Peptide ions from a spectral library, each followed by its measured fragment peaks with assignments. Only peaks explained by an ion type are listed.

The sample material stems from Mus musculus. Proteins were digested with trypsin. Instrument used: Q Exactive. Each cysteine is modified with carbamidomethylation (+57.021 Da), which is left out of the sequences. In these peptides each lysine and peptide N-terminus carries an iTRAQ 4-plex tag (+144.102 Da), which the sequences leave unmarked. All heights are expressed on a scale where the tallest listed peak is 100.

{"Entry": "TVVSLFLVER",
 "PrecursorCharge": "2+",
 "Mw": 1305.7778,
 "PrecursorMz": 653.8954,
 "m_z": [102.0550, 120.0810, 145.1080, 158.0920, 175.1190, 218.1610, 246.1570, 345.2250, 513.3150, 663.3850, 791.4790, 863.4990, 962.5680, 1061.6360],
 "h": [12, 100, 54, 11, 57, 16, 30, 26, 9, 10, 9, 41, 22, 24],
 "ion": ["immonium E", "immonium F", "whole tag", "y1-NH3", "y1", "a1", "b1", "b2", "b4-H2O", "y5", "b6", "y7", "y8", "y9"]}
Chance of being right: 99%

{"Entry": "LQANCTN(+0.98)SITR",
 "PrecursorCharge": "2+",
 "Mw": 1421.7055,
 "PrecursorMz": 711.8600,
 "m_z": [145.1080, 158.0920, 175.1190, 230.1970, 258.1940, 259.1400, 276.1660, 358.2570, 386.2520, 389.2500, 457.2900, 458.2710, 459.2570, 476.2820, 573.2990, 591.3100, 692.3560, 852.3870, 947.4340, 966.4300, 1037.4709, 1147.5170, 1148.5000, 1165.5240],
 "h": [24, 7, 44, 9, 14, 11, 3, 3, 13, 2, 9, 3, 3, 100, 4, 14, 4, 4, 3, 8, 15, 4, 11, 14],
 "ion": ["whole tag", "y1-NH3", "y1", "a1", "b1", "y2-NH3", "y2", "a2", "b2", "y3", "b3", "y4-H2O", "y4-NH3", "y4", "y5-H2O", "y5", "y6", "y7", "b7", "y8", "y9", "y10-H2O", "y10-NH3", "y10"]}
Chance of being right: 99%

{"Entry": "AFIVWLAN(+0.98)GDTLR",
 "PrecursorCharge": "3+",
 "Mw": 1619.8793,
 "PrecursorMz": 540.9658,
 "m_z": [120.0810, 145.1080, 157.1340, 159.0920, 175.1190, 185.1280, 215.1390, 216.1460, 288.2030, 300.1550, 363.2150, 389.2500, 448.3040, 476.2990, 504.2780, 547.3740, 561.2990, 575.3670, 658.3140, 659.2990, 676.3260, 729.3520, 730.3410, 733.4530, 747.3630, 761.4480, 860.4460],
 "h": [15, 11, 6, 96, 24, 7, 5, 8, 6, 20, 46, 36, 24, 99, 6, 10, 49, 100, 5, 11, 67, 5, 5, 6, 80, 13, 12],
 "ion": ["immonium F", "whole tag", "int(LA-CO)", "immonium W", "y1", "int(LA)", "int(TL)", "b1", "y2", "int(LAN(+0.98))", "b2", "y3", "a3", "b3", "y4", "a4", "y5", "b4", "y6-H2O", "y6-NH3", "y6", "y7-H2O", "y7-NH3", "a5", "y7", "b5", "y8"]}
Chance of being right: 99%